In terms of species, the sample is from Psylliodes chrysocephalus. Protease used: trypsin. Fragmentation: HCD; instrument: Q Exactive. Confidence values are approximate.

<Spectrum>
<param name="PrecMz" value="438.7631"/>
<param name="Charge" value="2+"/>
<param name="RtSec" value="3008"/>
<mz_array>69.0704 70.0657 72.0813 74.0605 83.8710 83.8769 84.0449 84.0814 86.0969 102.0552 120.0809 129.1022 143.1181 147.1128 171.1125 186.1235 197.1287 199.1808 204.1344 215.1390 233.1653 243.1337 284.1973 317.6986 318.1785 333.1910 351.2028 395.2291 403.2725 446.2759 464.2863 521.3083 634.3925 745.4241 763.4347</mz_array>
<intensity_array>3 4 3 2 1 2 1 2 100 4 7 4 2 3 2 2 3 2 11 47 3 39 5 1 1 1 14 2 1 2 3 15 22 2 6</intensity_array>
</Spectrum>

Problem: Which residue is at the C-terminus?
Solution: Lysine (K)

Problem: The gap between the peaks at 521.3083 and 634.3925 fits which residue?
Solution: The difference is 113.0842, which corresponds to leucine or isoleucine (L/I), residue mass 113.0841.

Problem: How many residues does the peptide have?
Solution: It has 8 residues.

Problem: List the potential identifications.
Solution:
- IEIGLFGK, 99%

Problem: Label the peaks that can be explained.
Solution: 147.1128 y1; 204.1344 y2; 351.2028 y3; 464.2863 y4; 521.3083 y5; 634.3925 y6; 317.6986 y6^2; 763.4347 y7; 243.1337 b2; 129.1022 y1-H2O; 186.1235 y2-H2O; 333.1910 y3-H2O; 446.2759 y4-H2O; 745.4241 y7-H2O; 395.2291 b4-H2O; 215.1390 a2; 143.1181 internal IG-CO; 171.1125 internal IG; 284.1973 internal IGL; 318.1785 internal GLF; 84.0449 Imm-E-H2O; 84.0814 Imm-K-NH3; 86.0969 Imm-L/I; 102.0552 Imm-E; 120.0809 Imm-F

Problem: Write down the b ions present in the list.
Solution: b2.

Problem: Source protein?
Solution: Peptidyl-prolyl cis-trans isomerase (PSYICH_LOCUS11068, A0A9P0D631), residues 64 to 71.

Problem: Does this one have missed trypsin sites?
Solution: Zero missed sites.

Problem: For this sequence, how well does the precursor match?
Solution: Compared with the calculated m/z (438.7631), the error amounts to 0.0 ppm.